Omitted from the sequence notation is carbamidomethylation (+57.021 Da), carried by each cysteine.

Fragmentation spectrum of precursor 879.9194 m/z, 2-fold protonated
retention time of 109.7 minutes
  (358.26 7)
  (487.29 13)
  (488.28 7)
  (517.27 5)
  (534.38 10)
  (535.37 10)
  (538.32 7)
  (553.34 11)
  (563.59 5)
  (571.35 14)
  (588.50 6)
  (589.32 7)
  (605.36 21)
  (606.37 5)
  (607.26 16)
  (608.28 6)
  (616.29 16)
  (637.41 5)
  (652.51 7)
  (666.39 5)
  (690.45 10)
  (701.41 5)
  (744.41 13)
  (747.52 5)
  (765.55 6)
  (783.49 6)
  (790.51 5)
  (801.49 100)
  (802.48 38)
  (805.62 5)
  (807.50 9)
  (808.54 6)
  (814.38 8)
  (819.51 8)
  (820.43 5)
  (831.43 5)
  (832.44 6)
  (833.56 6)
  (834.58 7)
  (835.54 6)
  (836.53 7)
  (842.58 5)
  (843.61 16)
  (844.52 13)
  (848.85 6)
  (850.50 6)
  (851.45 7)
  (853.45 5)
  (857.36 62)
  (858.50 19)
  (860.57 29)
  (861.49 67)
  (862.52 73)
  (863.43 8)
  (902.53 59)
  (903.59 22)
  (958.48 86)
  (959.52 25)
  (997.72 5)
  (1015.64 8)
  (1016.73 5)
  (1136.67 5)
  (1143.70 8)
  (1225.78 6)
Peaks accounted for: 358.26 -> b3+, 487.29 -> b4+, 517.27 -> y4-NH3+, 534.38 -> y4+, 605.36 -> y5+, 606.37 -> y5+ isotope, 616.29 -> b5+, 701.41 -> y12++, 744.41 -> b6+, 783.49 -> y7-H2O+, 801.49 -> y7+, 802.48 -> y7+ isotope, 857.36 -> b7+, 858.50 -> b7+ isotope, 902.53 -> y8+, 903.59 -> y8+ isotope, 958.48 -> b8+, 959.52 -> b8+ isotope, 1015.64 -> y9+, 1016.73 -> y9+ isotope, 1136.67 -> b10-H2O+, 1143.70 -> y10+, 1225.78 -> b11+
Rank 1: [+27.9949]-SELEEQLTPVAEETR
Probability correct: 0.90
Modified residues: formylation on the N-terminus
Molecular formula: C73H119N19O31
Calculated monoisotopic mass: 1757.8319 Da
Share of listed intensity explained: 54%
Cleavages seen: 8 of 14
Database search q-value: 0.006
Source protein: Apolipoprotein E (APOE, P02649)
Neutral mass: 1757.824 Da
Order not shown by the fragments: S1-L3, P9-V10, E12-R15

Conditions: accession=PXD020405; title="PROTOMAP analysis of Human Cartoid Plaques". The biological material was derived from Homo sapiens. Conditions of this sample: material: carotid atherosclerotic plaque tissue; clinical group: carotid atherosclerosis; method: SDS-PAGE in-gel tryptic digest, label-free LC-MS/MS; fraction: gel band 15. Digestion enzyme: trypsin. Fragmentation method: CID. Fragment m/z values are accurate only to about 0.5.